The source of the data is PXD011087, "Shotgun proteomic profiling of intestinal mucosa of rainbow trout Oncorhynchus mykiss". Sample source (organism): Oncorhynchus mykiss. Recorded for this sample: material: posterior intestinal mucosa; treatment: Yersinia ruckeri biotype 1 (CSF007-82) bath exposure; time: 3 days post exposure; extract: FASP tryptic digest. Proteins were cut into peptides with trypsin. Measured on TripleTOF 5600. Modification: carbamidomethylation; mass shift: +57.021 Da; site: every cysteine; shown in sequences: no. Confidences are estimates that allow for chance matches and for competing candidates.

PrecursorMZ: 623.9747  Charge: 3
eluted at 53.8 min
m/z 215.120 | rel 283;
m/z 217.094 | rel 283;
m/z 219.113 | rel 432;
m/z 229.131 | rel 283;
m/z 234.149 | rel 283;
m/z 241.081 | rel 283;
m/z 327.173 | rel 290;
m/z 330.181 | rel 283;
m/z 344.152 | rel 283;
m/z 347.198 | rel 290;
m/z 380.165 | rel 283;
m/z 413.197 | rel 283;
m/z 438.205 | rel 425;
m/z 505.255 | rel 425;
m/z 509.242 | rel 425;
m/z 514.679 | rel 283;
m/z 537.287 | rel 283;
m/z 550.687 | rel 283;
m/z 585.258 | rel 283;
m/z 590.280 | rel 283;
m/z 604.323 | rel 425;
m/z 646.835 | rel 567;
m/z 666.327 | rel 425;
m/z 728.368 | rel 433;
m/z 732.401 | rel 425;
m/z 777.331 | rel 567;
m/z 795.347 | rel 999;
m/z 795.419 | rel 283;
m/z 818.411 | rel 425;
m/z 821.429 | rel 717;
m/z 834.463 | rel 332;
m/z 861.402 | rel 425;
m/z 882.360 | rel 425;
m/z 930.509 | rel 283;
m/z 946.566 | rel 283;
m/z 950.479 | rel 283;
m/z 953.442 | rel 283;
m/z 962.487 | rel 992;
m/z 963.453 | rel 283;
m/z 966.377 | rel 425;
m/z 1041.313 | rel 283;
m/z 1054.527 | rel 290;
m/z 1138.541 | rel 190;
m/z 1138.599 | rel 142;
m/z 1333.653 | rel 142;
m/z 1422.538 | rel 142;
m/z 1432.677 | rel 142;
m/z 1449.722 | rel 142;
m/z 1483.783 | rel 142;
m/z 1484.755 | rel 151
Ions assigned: 234.149 = y2 +SK; 604.323 = y5 +LEQ; 732.401 = y6 +Q; 962.487 = y8 +TE; 1333.653 = y11 +EEL; 438.205 = b4; 537.287 = b5 +V; 666.327 = b6 +E; 505.255 = b9^2 +ELT; 1138.541 = b10 +E
Sequences that fit:
  HTQAVEELTEQLEQSK: 0.99
Modified residues: none
Elemental formula: C78H128N22O31
Calculated monoisotopic mass: 1868.9116 Da
Intensity explained: 23%
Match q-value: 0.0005
Residues the ladder does not order: H1-A4, E7-L8, L12-Q14, S15-K16